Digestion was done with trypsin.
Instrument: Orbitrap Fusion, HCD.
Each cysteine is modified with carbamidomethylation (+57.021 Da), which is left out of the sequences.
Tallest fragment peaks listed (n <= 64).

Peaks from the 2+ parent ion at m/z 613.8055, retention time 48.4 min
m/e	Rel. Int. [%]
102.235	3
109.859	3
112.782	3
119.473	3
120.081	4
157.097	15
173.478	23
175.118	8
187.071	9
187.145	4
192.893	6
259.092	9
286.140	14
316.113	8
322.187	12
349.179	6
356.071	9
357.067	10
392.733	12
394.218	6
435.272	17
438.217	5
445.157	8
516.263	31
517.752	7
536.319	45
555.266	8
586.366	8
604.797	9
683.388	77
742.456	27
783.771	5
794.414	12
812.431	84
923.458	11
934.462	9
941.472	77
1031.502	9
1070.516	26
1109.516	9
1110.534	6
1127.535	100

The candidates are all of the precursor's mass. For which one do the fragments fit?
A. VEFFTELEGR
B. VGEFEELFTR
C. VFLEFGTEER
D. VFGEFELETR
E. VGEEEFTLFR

Candidate E: VGEEEFTLFR.

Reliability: secure
Assigned peaks: 120.081 (F immonium) | 157.097 (b2) | 175.118 (y1) | 187.071 (internal GE) | 259.092 (internal EE) | 286.140 (b3) | 316.113 (internal GEE) | 322.187 (y2) | 435.272 (y3) | 445.157 (internal GEEE) | 536.319 (y4) | 555.266 (y9-H2O 2+) | 604.797 (precursor-H2O 2+) | 683.388 (y5) | 794.414 (y6-H2O) | 812.431 (y6) | 923.458 (y7-H2O) | 941.472 (y7) | 1070.516 (y8) | 1127.535 (y9)